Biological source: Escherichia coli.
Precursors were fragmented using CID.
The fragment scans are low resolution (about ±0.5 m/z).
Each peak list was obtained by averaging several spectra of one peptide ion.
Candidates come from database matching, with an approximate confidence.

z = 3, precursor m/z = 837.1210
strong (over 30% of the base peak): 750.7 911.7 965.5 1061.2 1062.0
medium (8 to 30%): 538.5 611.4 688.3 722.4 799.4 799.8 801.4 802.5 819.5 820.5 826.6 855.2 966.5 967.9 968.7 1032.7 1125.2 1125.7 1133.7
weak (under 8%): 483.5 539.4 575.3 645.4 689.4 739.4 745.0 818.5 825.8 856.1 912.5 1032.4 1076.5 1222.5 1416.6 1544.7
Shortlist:
* IFKGEILGGMAAVEQPEKPAAQPK	near certain
PTMs: none
Molecular formula: C113H185N29O33S
Explained intensity: 71%
Bonds covered: 14 of 23
Protein match: Small ribosomal subunit protein uS3 (rpsC, P0A7V3)
Residues the ladder does not order: G9-V13, P16-E17, P19-Q22, P23-K24
Marked peaks: y9++ = 483.5, b5 = 575.3, y6 = 611.4, b6 = 688.3, b6 M+1 = 689.4, y7-NH3 = 722.4, y7 = 739.4, y22+++ = 750.7, y23+++ = 799.8, b7 = 801.4, b7 M+1 = 802.5, y16++ = 826.6, y17++ = 855.2, y18++ = 911.7, y9 = 965.5, y9 M+1 = 966.5, y19++ = 967.9, y20++ = 1032.7, y21++ = 1061.2, y10-NH3 = 1076.5, b22++ = 1133.7, y11 = 1222.5, b14 = 1416.6, b15 = 1544.7